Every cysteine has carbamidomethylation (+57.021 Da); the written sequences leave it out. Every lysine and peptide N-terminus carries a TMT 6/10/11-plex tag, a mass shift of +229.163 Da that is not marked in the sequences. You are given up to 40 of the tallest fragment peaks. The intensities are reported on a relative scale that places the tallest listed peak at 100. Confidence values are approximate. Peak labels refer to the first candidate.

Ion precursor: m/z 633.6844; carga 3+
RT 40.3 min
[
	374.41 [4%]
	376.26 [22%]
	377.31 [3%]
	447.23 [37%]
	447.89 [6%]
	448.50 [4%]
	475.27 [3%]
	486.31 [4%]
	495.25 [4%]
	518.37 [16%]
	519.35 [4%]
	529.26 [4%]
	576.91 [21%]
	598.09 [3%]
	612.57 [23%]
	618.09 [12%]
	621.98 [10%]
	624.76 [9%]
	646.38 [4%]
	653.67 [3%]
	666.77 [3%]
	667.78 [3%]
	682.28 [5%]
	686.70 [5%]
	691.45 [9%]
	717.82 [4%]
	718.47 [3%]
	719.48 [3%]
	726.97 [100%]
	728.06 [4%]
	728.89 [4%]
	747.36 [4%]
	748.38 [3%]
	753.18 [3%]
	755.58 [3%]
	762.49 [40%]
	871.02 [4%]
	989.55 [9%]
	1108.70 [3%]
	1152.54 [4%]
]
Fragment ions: y1 at 376.26; y2 at 447.23; y3 at 518.37; y4 at 646.38; y5 at 747.36; b7 at 989.55; b7^2+ at 495.25; b8 at 1152.54; b8^2+ at 576.91; b10^2+ at 691.45; b11^2+ at 726.97; b12^2+ at 762.49; b7-H2O^2+ at 486.31; b10-H2O^2+ at 682.28; b11-H2O^2+ at 717.82; y1 isotope at 377.31; y3 isotope at 519.35
Likeliest peptide: ADLPESFYTQAAK
Match confidence: secure
Chemical formula: C81[13C]8H137N17[15N]2O26; Calculated mass: 1898.0191 Da; Bond coverage: 6 of 12; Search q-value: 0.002; Termini: one end was not made by the enzyme

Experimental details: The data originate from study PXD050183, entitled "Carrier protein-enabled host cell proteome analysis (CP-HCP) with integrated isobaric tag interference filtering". Biological source: Escherichia coli. Experimental condition: strain: DH5-alpha; material: cell lysate digest; medium: LB broth. The proteins were cleaved with trypsin. Acquisition: CID on Orbitrap Fusion. Fragment tolerance: 0.5 m/z.